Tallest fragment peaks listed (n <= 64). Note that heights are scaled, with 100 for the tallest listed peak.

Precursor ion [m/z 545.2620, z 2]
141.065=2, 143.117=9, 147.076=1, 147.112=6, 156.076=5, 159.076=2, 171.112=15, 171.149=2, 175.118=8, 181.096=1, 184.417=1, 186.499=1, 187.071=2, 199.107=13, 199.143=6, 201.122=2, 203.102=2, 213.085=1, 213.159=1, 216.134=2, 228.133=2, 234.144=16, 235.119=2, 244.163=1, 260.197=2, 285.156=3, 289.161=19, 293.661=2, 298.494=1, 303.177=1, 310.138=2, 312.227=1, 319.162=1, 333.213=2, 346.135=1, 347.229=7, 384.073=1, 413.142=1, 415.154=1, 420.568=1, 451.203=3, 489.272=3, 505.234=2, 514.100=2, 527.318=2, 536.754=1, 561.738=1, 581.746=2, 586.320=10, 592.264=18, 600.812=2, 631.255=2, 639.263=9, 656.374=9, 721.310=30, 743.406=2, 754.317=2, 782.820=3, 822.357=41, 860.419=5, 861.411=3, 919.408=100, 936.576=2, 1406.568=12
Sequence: AVPTESTDNR, probability 99%
Mods: none
Elemental formula: C43H72N14O19
Calculated monoisotopic mass: 1088.5098 Da
Cleavages seen: 7 of 9
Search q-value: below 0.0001
Protein match: Eukaryotic translation initiation factor 4 gamma 1 (EIF4G1, Q04637)
Measured neutral mass: 1088.509 Da
Order not shown by the fragments: A1-V2, T7-D8
Peaks accounted for:
y1 175.12
y2 289.16
y4 505.23
y5 592.26
y6 721.31
y7 822.36
y8 919.41
b2 171.11
y8-H2O++ 451.20
a2 143.12
p-NH3++ 536.75
internal PT-H2O 181.10
internal PT 199.11
internal PTESTD 631.26

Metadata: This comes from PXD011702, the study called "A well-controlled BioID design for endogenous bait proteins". The sample comes from Homo sapiens. Recorded for this sample: strain: HCT116; material: cells; treatment: doxorubicin and biotin; dose: doxorubicin 1 µM; biotin 50 µM; time: 24 h; medium: McCoy's 5A with dialyzed FBS; extract: streptavidin enrichment of biotinylated proteins. Protein digestion was performed with trypsin. Recorded on Q Exactive. Fragments with a clear isotope pattern were recalculated as singly charged ions.